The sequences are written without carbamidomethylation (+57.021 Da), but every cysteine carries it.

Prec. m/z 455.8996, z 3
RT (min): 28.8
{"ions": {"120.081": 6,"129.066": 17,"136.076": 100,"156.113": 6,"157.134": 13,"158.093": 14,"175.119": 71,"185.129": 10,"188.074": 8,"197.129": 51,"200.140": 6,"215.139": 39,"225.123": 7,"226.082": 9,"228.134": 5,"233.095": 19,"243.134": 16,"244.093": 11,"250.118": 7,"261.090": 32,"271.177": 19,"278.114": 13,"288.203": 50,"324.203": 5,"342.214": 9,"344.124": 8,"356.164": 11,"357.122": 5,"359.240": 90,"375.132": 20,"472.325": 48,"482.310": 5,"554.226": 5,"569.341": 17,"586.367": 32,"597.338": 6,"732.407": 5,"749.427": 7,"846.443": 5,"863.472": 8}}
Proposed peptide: EIMENYNIALR [99%]
Modified residues: none
Chemical formula: C59H96N16O19S
Observed mass: 1364.677 Da
Stretches of unproven order: E1-I2, M3-E4
Labelled peaks:
* 175.119 = y1
* 288.203 = y2
* 359.240 = y3
* 472.325 = y4
* 586.367 = y5
* 749.427 = y6
* 863.472 = y7
* 243.134 = b2
* 158.093 = y1-NH3
* 271.177 = y2-NH3
* 342.214 = y3-NH3
* 569.341 = y5-NH3
* 732.407 = y6-NH3
* 846.443 = y7-NH3
* 225.123 = b2-H2O
* 356.164 = b3-H2O
* 215.139 = a2
* 157.134 = internal IA-CO
* 185.129 = internal IA
* 200.140 = internal NI-CO
* 226.082 = internal EN-H2O
* 228.134 = internal NI
* 233.095 = internal ME-CO
* 244.093 = internal EN
* 250.118 = internal NY-CO
* 261.090 = internal ME
* 278.114 = internal NY
* 357.122 = internal MEN-H2O
* 375.132 = internal MEN
* 136.076 = imm(Y)

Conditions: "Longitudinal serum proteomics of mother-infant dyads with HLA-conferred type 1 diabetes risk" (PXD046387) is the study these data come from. Biological source: Homo sapiens. Recorded for this sample: material: serum; clinical group: HLA-conferred type 1 diabetes risk; time: time of delivery. The protease here was trypsin. The mass spectrometer used was Q Exactive HF, with HCD as the fragmentation method.